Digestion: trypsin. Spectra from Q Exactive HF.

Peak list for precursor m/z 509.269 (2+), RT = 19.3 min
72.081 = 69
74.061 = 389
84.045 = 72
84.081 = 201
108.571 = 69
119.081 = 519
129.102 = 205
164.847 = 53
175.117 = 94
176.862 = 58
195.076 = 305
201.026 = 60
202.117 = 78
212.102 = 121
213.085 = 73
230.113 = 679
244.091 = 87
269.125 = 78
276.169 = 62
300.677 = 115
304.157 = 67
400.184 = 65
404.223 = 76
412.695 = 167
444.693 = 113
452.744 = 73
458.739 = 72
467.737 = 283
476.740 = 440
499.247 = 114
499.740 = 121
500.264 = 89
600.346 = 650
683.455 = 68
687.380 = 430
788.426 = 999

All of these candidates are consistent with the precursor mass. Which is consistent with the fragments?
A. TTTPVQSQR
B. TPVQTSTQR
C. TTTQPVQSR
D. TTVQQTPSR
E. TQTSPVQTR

E
Counting the matched b and y ions gives 3 for A, 3 for B, 2 for C, 2 for D and 9 for E.

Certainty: very strong, 99%
Annotated peaks: immonium V (72.081), a1 (74.061), immonium Q-NH3 (84.045), y1 (175.117), a2 (202.117), b2-H2O (212.102), b2-NH3 (213.085), b2 (230.113), y2 (276.169), y5(2+) (300.677), b4-H2O (400.184), y3 (404.223), y8(2+) (458.739), parent-H2O(2+) (500.264), y5 (600.346), y6 (687.380), y7 (788.426)